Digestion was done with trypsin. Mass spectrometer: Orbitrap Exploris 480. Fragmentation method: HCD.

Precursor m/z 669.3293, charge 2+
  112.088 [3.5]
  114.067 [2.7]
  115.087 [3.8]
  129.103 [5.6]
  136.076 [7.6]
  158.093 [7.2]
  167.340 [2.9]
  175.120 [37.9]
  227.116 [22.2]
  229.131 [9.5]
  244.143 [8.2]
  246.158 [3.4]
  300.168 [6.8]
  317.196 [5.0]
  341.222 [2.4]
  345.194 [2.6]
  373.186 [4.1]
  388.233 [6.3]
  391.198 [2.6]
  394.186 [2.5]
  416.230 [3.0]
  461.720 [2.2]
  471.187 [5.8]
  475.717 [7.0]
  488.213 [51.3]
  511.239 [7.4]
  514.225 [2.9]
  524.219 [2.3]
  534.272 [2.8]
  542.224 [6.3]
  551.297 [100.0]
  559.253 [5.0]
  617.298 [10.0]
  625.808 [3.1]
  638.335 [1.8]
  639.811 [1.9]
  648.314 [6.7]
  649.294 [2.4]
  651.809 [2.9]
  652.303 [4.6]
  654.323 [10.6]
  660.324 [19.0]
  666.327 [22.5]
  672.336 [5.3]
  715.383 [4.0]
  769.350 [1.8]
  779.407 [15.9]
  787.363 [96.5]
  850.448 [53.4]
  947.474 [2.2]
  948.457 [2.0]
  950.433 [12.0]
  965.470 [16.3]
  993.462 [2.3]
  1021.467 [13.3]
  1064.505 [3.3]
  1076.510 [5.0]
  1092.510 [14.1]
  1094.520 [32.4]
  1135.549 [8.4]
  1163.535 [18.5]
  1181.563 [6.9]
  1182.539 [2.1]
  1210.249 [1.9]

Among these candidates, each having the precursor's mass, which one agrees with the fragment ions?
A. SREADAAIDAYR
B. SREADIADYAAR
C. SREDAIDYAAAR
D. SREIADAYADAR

The answer is SREDAIDYAAAR, option C.

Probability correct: 0.99
Ion assignments: 175.120 = y1 | 246.158 = y2 | 317.196 = y3 | 388.233 = y4 | 551.297 = y5 | 666.327 = y6 | 779.407 = y7 | 850.448 = y8 | 965.470 = y9 | 1094.520 = y10 | 625.808 = y11++ | 244.143 = b2 | 373.186 = b3 | 488.213 = b4 | 559.253 = b5 | 672.336 = b6 | 787.363 = b7 | 394.186 = b7++ | 950.433 = b8 | 475.717 = b8++ | 1021.467 = b9 | 511.239 = b9++ | 1092.510 = b10 | 1163.535 = b11 | 158.093 = y1-NH3 | 229.131 = y2-NH3 | 300.168 = y3-NH3 | 534.272 = y5-NH3 | 648.314 = y6-H2O | 649.294 = y6-NH3 | 947.474 = y9-H2O | 948.457 = y9-NH3 | 1076.510 = y10-H2O | 617.298 = y11-NH3++ | 227.116 = b2-NH3 | 471.187 = b4-NH3 | 542.224 = b5-NH3 | 654.323 = b6-H2O | 769.350 = b7-H2O | 345.194 = a3 | 1064.505 = a10 | 1135.549 = a11 | 660.324 = precursor-H2O++ | 112.088 = R-NH3 immonium | 136.076 = Y immonium